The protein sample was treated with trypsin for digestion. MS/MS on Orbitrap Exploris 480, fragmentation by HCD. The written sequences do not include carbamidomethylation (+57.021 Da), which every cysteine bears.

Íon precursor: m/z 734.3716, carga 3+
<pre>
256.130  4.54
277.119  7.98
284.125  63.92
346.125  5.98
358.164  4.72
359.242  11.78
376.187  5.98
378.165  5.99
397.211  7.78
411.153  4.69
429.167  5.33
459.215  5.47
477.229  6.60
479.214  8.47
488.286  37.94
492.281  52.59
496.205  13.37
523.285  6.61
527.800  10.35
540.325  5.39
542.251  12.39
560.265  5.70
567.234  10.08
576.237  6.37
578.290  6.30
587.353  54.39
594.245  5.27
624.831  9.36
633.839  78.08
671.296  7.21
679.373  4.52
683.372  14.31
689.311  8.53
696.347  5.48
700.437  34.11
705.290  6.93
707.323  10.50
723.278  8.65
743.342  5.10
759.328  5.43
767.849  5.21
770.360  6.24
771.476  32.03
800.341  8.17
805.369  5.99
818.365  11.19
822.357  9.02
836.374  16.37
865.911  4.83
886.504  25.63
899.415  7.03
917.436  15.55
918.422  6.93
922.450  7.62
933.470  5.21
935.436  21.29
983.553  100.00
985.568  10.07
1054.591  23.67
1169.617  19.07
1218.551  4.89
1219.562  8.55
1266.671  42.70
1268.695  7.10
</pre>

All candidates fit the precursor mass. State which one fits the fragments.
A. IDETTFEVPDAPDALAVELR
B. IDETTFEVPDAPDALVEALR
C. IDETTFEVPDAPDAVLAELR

Option B, IDETTFEVPDAPDALVEALR. Matching the b and y ions to the spectrum gives 19 for A, 21 for B and 19 for C.

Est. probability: 99%
Peak annotations:
| m/z | ion |
|---|---|
| 277.119 | internal FE |
| 284.125 | internal PDA |
| 346.125 | internal DET |
| 358.164 | b3 |
| 359.242 | y3 |
| 376.187 | internal FEV |
| 378.165 | internal TFE |
| 397.211 | internal PDAL |
| 459.215 | b4 |
| 479.214 | internal ETTF |
| 488.286 | y4 |
| 492.281 | y9++ |
| 496.205 | internal PDAPD |
| 527.800 | y10++ |
| 542.251 | b5-H2O |
| 560.265 | b5 |
| 587.353 | y5 |
| 624.831 | y12-H2O++ |
| 633.839 | y12++ |
| 683.372 | y13++ |
| 689.311 | b6-H2O |
| 700.437 | y6 |
| 707.323 | b6 |
| 771.476 | y7 |
| 818.365 | b7-H2O |
| 836.374 | b7 |
| 886.504 | y8 |
| 917.436 | b8-H2O |
| 935.436 | b8 |
| 983.553 | y9 |
| 1054.591 | y10 |
| 1169.617 | y11 |
| 1218.551 | b11 |
| 1266.671 | y12 |